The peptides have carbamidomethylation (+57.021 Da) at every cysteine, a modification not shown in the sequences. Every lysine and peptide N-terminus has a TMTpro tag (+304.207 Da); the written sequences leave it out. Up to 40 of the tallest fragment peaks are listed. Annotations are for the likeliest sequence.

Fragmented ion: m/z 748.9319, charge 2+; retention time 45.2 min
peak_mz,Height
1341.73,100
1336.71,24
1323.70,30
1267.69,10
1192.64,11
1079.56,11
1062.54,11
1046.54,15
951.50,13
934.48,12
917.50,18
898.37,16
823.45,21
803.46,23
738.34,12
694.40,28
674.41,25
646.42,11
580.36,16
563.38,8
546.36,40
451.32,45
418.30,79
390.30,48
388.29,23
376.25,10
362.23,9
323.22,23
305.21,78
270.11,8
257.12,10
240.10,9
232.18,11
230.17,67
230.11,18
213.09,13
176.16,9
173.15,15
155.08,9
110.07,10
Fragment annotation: int QQ 257.12; whole tag 305.21; a1 390.30; b1 418.30; y1 451.32; b2 546.36; y2 580.36; a3 646.42; b3 674.41; y3 694.40; b4 803.46; y4 823.45; b5 917.50; y5-NH3 934.48; y5 951.50; b6 1046.54; y6-NH3 1062.54; y6 1079.56
Candidate peptides:
1. LQQENEK (99%)
Mods: only the fixed ones
Chemical formula: C52[13C]14H111N13[15N]4O21
Error: +0.1 ppm
Bonds covered: 6 of 6
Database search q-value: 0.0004
Source protein: Leucine zipper transcription factor-like protein 1 (Lztfl1, Q9JHQ5)
Taxon: Mus musculus
Observed mass: 1495.849 Da

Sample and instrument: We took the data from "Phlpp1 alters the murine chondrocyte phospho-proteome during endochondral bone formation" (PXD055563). Sample from Mus musculus. The sample: material: chondrocytes; extract: total protein (unenriched); fraction: 12. Proteolysis: trypsin. MS used: Orbitrap Fusion Lumos.